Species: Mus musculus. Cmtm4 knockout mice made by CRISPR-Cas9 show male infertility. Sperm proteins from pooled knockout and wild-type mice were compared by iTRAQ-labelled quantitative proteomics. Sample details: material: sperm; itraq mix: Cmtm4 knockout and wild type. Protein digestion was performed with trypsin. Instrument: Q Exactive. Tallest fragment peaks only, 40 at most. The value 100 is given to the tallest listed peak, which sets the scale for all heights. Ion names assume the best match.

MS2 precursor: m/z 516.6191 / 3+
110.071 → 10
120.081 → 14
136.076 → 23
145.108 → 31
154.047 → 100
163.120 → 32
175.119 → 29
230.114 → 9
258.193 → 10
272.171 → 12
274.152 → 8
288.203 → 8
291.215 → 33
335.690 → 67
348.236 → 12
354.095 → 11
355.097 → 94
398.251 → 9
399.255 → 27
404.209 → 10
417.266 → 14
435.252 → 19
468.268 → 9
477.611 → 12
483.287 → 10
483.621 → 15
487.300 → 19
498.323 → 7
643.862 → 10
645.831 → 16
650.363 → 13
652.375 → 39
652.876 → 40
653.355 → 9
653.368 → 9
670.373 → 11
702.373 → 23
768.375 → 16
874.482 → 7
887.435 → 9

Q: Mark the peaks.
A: y1 +R (175.119), y2 +P (272.171), y6 (670.373), y6(2+) (335.690), y11(2+) (645.831), b1 +[+144.1021]-L (258.193), b3 +TQ (487.300), b4 +Y (650.363), y4-17 (468.268), y7-17 (768.375), Imm-Y (136.076), tag ion (145.108)

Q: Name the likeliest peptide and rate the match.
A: [+144.1021]-LTQYIDGQGRPR - 0.99

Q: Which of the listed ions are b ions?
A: b1, b3 and b4.